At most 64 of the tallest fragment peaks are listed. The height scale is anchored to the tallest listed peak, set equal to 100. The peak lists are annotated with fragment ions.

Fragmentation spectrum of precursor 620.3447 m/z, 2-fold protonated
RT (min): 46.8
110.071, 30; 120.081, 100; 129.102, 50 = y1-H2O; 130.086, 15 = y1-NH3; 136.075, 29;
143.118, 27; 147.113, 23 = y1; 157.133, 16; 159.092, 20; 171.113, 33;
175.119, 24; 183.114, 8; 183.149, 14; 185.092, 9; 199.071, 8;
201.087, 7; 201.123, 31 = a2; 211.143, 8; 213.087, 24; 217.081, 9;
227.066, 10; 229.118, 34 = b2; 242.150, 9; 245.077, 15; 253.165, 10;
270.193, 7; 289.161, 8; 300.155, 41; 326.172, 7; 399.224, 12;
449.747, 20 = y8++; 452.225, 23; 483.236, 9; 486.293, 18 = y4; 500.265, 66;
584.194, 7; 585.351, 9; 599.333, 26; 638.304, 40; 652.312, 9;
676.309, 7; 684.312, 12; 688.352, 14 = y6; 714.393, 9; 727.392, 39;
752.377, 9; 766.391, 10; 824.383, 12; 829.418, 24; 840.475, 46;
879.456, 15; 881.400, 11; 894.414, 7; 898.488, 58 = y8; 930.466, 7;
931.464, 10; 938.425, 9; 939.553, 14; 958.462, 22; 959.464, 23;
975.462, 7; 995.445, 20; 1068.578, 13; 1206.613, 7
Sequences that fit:
1) EVIPISDPELK, probability 0.99
Molecular formula: C56H94N12O19; Monoisotopic mass: 1238.6758 Da; Neutral mass: 1238.675 Da
Likely co-fragmented peptide: VAEVLQVPPMR, charge 2, m/z 619.85; its peaks: 171.11 [b2]; 175.12 [y1]; 300.16 [b3]; 399.22 [b4]; 500.27 [y4]; 599.33 [y5]; 727.39 [y6]; 840.48 [y7]

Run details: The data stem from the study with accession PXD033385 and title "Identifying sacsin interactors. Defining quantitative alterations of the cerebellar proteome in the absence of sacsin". Species in the dataset: Homo sapiens and Mus musculus. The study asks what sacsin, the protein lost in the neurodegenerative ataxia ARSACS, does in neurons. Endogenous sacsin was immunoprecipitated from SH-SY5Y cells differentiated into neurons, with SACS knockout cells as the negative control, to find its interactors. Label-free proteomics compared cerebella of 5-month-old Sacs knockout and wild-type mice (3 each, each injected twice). Digest: trypsin. Fragmented by HCD.